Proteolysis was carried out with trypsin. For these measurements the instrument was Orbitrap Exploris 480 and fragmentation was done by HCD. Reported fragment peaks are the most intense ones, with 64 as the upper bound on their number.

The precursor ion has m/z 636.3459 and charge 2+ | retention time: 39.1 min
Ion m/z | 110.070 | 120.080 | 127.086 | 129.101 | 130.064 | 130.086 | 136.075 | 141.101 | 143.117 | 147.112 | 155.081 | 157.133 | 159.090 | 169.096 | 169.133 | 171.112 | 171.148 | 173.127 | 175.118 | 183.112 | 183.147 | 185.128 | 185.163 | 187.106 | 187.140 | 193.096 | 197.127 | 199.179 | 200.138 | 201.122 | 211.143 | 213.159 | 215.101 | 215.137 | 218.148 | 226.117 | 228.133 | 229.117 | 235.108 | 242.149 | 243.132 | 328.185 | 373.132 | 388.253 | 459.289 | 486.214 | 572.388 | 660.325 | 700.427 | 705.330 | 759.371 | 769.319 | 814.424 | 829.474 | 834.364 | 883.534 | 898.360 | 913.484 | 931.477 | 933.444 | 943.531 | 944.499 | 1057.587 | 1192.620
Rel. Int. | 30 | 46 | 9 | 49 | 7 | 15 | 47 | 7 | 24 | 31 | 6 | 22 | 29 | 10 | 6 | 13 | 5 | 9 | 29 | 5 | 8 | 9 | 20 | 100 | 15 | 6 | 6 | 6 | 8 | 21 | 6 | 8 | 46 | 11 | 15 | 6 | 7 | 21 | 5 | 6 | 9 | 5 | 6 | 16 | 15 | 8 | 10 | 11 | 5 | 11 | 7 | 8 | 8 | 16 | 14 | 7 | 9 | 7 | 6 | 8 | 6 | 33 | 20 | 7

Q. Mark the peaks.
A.
* 147.112 = y1 +K
* 218.148 = y2 +A
* 388.253 = y4 +GL
* 459.289 = y5 +A
* 700.427 = y7 +QL
* 829.474 = y8 +E
* 944.499 = y9 +D
* 1057.587 = y10 +L
* 215.101 = b2 +DV
* 328.185 = b3 +L
* 129.101 = y1-H2O
* 130.086 = y1-NH3
* 200.138 = y2-H2O
* 201.122 = y2-NH3
* 187.106 = a2
* 242.149 = int(LAG)
* 373.132 = int(DEQ)
* 486.214 = int(LDEQ)

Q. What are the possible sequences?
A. {"DVLDEQLAGLAK": "confident"}

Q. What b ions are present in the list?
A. b2 and b3.

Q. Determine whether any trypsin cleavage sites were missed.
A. Missed cleavages: none.

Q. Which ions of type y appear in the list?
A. y1, y2, y4, y5, y7, y8, y9 and y10.

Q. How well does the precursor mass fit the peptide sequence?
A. m/z calculated: 636.3457. Resulting error: +0.3 ppm.